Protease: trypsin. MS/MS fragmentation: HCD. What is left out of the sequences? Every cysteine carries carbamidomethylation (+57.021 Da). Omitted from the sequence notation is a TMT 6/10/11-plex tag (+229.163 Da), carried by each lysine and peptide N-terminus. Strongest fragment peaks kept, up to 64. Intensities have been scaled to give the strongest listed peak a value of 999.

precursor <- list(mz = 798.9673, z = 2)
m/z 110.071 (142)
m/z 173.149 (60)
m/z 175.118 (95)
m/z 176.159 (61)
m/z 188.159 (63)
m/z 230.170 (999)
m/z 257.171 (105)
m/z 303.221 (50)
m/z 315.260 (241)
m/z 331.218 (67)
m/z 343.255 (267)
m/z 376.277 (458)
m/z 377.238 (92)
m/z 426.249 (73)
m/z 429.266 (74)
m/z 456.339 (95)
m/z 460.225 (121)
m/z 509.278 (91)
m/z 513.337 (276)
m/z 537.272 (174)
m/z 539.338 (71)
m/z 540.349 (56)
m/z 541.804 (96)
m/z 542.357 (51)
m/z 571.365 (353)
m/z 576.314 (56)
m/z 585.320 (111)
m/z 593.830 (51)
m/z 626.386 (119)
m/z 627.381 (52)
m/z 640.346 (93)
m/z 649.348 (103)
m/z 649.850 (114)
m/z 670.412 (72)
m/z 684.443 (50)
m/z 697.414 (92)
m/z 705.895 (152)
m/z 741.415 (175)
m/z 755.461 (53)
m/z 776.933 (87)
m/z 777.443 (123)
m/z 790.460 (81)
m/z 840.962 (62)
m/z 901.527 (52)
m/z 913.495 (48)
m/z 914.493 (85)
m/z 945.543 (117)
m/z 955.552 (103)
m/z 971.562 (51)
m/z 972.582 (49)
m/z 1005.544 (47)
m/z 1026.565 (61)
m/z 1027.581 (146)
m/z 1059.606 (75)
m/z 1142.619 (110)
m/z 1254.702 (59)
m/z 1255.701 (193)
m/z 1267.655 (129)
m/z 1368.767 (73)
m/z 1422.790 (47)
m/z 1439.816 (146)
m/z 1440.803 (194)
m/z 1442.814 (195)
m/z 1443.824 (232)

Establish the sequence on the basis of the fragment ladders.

Taking the precursor at m/z 798.9673 with its charge of 2+, we get a neutral mass of 1595.920 Da.

y series, reading in from the C-terminus, initial value water plus a proton (19.018):
y1 376.277: +357.259 = K(+229.16)
y2 539.338: +163.061 = Y
y4 697.414: +158.076 = tentatively A + S, or G + T, order unknown
y6 913.495: +216.081 = tentatively D + T, or E + S, order unknown
y7 1026.565: +113.070 = L/I
Remainder from the last y ion to MH+: 570.36 = residues left unassigned

b-ion ladder, read starting at the N-terminus, from a single proton (1.007):
b1 343.255: +342.248 = L/I with the terminal +229.16
b2 456.339: +113.084 = L/I
b3 571.365: +115.026 = D
b4 684.443: +113.078 = L/I
b? 971.562: +287.119 = tentatively T + W, order unknown
Beyond the last b ion, up to the whole peptide (MH+, less water): 607.35 = residues left unassigned

Joining the ladders at b 971.562 and y 697.414: 71.04 = A
Joining the ladders at b 971.562 and y 539.338: 87.03 = S

Result: LLDL<gap 216.081>ASYK, incomplete where a mass is shown. Leu and Ile weigh the same, so both are written L.

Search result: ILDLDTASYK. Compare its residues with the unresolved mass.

216.081: DT, 216.075 by calculation
Calculated mass 1595.918 Da; observed 1595.920 Da.

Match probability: 99%
Explained peaks:
376.277 → y1 +K
539.338 → y2 +Y
697.414 → y4 +AS
913.495 → y6 +DT
1026.565 → y7 +L
1254.702 → y9 +LD
343.255 → b1 +I
456.339 → b2 +L
571.365 → b3 +D
684.443 → b4 +L
971.562 → b7 +DTA
315.260 → a1
790.460 → p-NH3++
230.170 → cleaved tag